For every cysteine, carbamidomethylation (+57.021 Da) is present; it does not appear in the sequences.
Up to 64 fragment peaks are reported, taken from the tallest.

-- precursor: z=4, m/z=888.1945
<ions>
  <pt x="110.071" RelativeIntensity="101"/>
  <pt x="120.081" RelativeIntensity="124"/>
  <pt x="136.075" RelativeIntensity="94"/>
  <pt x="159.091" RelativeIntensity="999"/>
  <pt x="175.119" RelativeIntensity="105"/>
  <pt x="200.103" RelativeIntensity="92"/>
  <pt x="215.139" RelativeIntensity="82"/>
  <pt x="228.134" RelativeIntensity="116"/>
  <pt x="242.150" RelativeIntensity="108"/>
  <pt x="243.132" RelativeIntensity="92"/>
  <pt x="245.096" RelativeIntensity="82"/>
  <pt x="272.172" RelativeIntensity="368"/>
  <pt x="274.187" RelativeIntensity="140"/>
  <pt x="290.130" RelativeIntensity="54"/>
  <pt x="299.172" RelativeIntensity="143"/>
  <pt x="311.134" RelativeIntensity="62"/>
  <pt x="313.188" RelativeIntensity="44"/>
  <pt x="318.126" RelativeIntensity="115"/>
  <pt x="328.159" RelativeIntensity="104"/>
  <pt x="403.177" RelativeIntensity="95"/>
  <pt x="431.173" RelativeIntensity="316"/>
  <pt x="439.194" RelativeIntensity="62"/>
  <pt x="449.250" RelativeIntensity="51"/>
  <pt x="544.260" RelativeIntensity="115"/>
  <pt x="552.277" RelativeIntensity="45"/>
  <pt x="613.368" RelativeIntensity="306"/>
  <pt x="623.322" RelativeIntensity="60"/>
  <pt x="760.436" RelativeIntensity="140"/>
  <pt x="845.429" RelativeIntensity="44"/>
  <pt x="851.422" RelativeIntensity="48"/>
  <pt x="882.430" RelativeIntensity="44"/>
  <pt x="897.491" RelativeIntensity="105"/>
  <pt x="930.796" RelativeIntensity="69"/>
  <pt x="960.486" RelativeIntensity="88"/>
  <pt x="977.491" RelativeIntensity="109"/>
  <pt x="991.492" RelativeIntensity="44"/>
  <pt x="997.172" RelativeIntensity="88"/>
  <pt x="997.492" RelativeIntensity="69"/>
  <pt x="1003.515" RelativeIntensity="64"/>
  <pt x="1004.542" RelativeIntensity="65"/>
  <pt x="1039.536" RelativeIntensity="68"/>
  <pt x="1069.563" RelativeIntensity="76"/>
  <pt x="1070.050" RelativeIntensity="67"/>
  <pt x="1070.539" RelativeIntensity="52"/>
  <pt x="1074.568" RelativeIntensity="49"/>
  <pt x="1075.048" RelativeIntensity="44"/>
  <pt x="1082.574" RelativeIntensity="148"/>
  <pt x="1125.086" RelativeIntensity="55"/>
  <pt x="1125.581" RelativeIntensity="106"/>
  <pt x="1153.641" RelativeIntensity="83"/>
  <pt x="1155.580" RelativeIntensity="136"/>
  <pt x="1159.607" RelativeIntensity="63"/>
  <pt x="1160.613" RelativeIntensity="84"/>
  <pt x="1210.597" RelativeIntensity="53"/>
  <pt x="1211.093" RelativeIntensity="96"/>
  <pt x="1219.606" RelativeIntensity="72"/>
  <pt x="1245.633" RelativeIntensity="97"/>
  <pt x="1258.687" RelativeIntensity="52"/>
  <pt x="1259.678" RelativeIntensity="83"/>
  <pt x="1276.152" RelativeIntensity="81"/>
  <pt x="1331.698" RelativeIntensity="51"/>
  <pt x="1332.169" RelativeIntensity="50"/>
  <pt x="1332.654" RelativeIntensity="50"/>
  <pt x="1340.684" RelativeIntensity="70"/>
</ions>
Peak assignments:
- y1 +R, 175.119
- y2 +V, 274.187
- y5 +PIE, 613.368
- y6 +F, 760.436
- y7 +H, 897.491
- y7++, 449.250
- y9 +GQ, 1082.574
- y10 +Y, 1245.633
- y10++, 623.322
- y16++, 977.491
- y18++ +AL, 1069.563
- y20++ +GD, 1155.580
- y21++ +Q, 1219.606
- y22++ +L, 1276.152
- b2 +(+42.01)-AM, 245.096
- b3 +W, 431.173
- b4 +I, 544.260
- y21-H2O++, 1210.597
- y21-NH3++, 1211.093
- a3, 403.177
- QA internal, 200.103
- IE-CO internal, 215.139
- IQ internal, 242.150
- IE internal, 243.132
- MW-CO internal, 290.130
- LQG internal, 299.172
- IQA internal, 313.188
- MW internal, 318.126
- QAQ internal, 328.159
- imm H, 110.071
- imm F, 120.081
- imm Y, 136.075
- imm W, 159.091
Top hit: (+42.01)-AMWIQAQQLQGDALHQMQALYGQHFPIEVR (prob. 99%)
Formula: C159H241N45O44S2
Calculated monoisotopic mass: 3548.7445 Da
Error: +1.2 ppm
Cleavages seen: 15 of 29
Protein match: Signal transducer and activator of transcription 5B (Stat5b, P42232)
Protein positions: 2-31
Measured neutral mass: 3548.749 Da

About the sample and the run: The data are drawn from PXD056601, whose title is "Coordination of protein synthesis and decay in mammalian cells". The biological material was derived from Mus musculus. For digestion, trypsin was used. Instrument = Orbitrap Exploris 480; fragmentation = HCD.